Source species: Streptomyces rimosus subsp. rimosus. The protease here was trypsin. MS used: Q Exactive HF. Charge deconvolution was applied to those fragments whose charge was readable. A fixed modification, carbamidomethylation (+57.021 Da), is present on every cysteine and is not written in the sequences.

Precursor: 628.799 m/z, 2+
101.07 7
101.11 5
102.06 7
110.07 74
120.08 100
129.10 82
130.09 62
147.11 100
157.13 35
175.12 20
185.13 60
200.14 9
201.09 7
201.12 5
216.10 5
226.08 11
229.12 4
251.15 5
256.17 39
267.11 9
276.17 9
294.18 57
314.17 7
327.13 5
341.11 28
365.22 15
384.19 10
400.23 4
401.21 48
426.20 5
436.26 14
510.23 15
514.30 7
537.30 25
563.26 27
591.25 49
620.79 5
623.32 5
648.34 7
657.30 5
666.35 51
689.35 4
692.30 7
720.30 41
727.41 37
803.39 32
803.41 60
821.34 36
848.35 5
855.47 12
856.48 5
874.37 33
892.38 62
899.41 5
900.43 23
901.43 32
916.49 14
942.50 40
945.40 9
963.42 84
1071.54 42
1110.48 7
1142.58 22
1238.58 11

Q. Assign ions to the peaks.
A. Q immonium 101.07 | K immonium 101.11 | E immonium 102.06 | H immonium 110.07 | F immonium 120.08 | y1-H2O 129.10 | y1-NH3 130.09 | y1 147.11 | int DL-CO 201.12 | b2 226.08 | int DL 229.12 | int LH 251.15 | int HE 267.11 | y2-H2O 276.17 | y2 294.18 | b3 341.11 | y3 365.22 | y4 436.26 | y5 537.30 | a5 563.26 | b5 591.25 | y6-H2O 648.34 | y6 666.35 | a6 692.30 | b6 720.30 | y7 803.41 | b7 821.34 | b8-H2O 874.37 | b8 892.38 | y8 916.49 | b9-H2O 945.40 | b9 963.42 | b10 1110.48

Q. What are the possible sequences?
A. [-17.0265]-QNDLHETAAFK
Estimated probability: 99%